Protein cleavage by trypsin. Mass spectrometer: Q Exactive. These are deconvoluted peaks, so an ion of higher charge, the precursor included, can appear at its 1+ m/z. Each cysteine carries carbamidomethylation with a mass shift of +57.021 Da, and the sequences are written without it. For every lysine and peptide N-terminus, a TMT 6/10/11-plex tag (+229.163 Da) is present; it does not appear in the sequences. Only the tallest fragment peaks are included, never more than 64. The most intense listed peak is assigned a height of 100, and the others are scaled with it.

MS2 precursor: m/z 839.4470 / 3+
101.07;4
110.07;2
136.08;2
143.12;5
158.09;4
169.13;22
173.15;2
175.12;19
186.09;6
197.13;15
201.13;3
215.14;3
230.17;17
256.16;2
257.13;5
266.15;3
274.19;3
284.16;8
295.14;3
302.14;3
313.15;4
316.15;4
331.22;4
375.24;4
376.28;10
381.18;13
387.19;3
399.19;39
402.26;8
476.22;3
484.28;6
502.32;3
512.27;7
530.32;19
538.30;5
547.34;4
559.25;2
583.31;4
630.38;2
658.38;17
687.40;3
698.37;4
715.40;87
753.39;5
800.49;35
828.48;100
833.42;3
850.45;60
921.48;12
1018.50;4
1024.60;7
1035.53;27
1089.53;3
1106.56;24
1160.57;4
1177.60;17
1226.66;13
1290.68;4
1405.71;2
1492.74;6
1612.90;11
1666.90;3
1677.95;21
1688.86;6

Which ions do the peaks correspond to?
* 175.12 = y1 +R
* 274.19 = y2 +V
* 375.24 = y3 +T
* 538.30 = y4 +Y
* 753.39 = y6 +SQ
* 850.45 = y7 +P
* 921.48 = y8 +A
* 1035.53 = y9 +N
* 1106.56 = y10 +A
* 1177.60 = y11 +A
* 1290.68 = y12 +L
* 1405.71 = y13 +D
* 1492.74 = y14 +S
* 1688.86 = y16 +PV
* 331.22 = b1 +T
* 402.26 = b2 +A
* 530.32 = b3 +Q
* 658.38 = b4 +Q
* 715.40 = b5 +G
* 828.48 = b6 +I
* 1024.60 = b8 +PV
* 1226.66 = b10 +SD
* 1666.90 = b15
* 158.09 = y1-NH3
* 833.42 = y7-NH3
* 1018.50 = y9-NH3
* 1089.53 = y10-NH3
* 1160.57 = y11-NH3
* 698.37 = b5-NH3
* 502.32 = a3
* 630.38 = a4
* 687.40 = a5
* 800.49 = a6
* 169.13 = internal PV-CO
* 186.09 = internal QG
* 197.13 = internal PV
* 201.13 = internal TV
* 257.13 = internal QQ
* 266.15 = internal PVS-H2O
* 284.16 = internal PVS
* 295.14 = internal PSQ-H2O
* 302.14 = internal VSD
* 313.15 = internal PSQ
* 316.15 = internal SDL
* 387.19 = internal SDLA
* 399.19 = internal PVSD
* 476.22 = internal PSQY
* 512.27 = internal PVSDL
* 583.31 = internal PVSDLA
* 101.07 = immonium Q
* 136.08 = immonium Y
* 230.17 = whole tag

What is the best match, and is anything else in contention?
#1 TAQQGIPVSDLAANAPSQYTVR (confident, 99%)